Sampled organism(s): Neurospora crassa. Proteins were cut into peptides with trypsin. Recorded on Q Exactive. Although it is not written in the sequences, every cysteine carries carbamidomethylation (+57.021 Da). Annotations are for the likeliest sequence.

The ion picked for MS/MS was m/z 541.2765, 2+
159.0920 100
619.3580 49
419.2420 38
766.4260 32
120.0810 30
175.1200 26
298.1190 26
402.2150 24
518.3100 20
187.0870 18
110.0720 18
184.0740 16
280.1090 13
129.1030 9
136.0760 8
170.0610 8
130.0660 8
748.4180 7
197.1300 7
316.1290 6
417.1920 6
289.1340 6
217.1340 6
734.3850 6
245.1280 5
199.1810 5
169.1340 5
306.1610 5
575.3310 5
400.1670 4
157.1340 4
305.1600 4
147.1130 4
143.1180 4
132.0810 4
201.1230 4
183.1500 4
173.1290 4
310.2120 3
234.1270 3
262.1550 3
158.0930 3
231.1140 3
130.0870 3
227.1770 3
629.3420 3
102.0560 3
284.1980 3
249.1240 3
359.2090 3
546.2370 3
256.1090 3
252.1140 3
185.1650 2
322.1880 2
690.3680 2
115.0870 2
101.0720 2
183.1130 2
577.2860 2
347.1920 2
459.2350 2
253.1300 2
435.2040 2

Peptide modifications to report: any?
Yes, this peptide has acetylation on the N-terminus.

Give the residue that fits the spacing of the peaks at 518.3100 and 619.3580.
Observed 101.0480, residue mass 101.0477, matched to threonine (T).

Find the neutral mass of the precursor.
Take the m/z, subtract 1.00728, multiply what remains by 2, and you get 1080.538 Da.

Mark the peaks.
{"175.1200": "y1 +R", "322.1880": "y2 +F", "419.2420": "y3 +P", "518.3100": "y4 +V", "619.3580": "y5 +T", "766.4260": "y6 +F", "316.1290": "b2 +(ac)-SW", "158.0930": "y1-NH3", "305.1600": "y2-NH3", "402.2150": "y3-NH3", "748.4180": "y6-H2O", "298.1190": "b2-H2O", "546.2370": "b4-H2O", "102.0560": "a1", "435.2040": "a3", "169.1340": "internal VP-CO", "173.1290": "internal TV-CO", "183.1130": "internal TV-H2O", "197.1300": "internal VP", "201.1230": "internal TV", "217.1340": "internal PF-CO", "231.1140": "internal FT-H2O", "245.1280": "internal PF", "249.1240": "internal FT", "120.0810": "immonium F", "159.0920": "immonium W"}

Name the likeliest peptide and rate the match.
{"(ac)-SWFTVPFR": "99%"}

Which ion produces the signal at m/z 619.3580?
The peak at m/z 619.3580 comes from y5, that is, the last 5 residues (TVPFR), charge 1+.

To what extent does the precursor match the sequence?
Taking 541.2769 as the calculated m/z, the error equals -0.8 ppm.

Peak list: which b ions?
b2.

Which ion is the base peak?
The peak at m/z 159.0920 is immonium W: the immonium ion of tryptophan.